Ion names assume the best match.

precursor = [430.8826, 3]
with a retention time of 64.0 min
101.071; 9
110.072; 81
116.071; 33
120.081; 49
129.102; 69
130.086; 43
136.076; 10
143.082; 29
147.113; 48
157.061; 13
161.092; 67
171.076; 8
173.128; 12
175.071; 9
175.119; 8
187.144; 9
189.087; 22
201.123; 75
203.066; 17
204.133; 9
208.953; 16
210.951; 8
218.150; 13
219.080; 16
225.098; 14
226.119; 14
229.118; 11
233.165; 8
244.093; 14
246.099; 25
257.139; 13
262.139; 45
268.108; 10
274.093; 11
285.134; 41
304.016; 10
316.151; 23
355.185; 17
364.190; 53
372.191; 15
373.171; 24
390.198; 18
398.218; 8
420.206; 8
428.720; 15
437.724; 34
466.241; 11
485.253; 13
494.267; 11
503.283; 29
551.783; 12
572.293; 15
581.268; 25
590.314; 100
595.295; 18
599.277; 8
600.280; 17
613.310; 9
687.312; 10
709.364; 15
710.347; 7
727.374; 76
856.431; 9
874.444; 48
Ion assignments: Imm-Q (101.071), Imm-H (110.072), Imm-F (120.081), y(1)-H2O (129.102), y(1)-NH3 (130.086), y(1) (147.113), a(2) (161.092), b(2)-H2O (171.076), int SL-CO (173.128), int SD-CO (175.071), b(2) (189.087), int SL (201.123), int SD (203.066), int HS (225.098), int DI (229.118), int QD (244.093), int FH-CO (257.139), y(2) (262.139), int FH (285.134), int SDI (316.151), y(6)-H2O++ (355.185), y(6)++ (364.190), y(3)-H2O (372.191), y(3)-NH3 (373.171), y(3) (390.198), int IFH (398.218), y(7)-H2O++ (428.720), y(7)++ (437.724), int HSLQ (466.241), int IFHS (485.253), y(8)++ (494.267), y(4) (503.283), y(9)++ (551.783), y(5) (590.314), y(10)++ (595.295), y(6)-H2O (709.364), y(6)-NH3 (710.347), y(6) (727.374), y(7)-H2O (856.431), y(7) (874.444)
Rank 1: TSDIFHSLQDK (99%)
Modified residues: none | Theoretical neutral mass: 1289.6252 Da | Explained intensity: 78% | Bond coverage: 10 of 10 | Observed mass: 1289.626 Da | Order taken from the database: none

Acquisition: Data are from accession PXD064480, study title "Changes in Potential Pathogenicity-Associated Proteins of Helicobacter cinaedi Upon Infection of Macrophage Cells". Sampled organism(s): Helicobacter cinaedi CCUG 18818 = ATCC BAA-847. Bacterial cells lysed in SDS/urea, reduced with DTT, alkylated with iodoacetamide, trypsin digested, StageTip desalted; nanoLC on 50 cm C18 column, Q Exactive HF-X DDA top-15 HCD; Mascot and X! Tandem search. Sample conditions: strain: ATCC BAA-847. The proteins were cleaved with trypsin.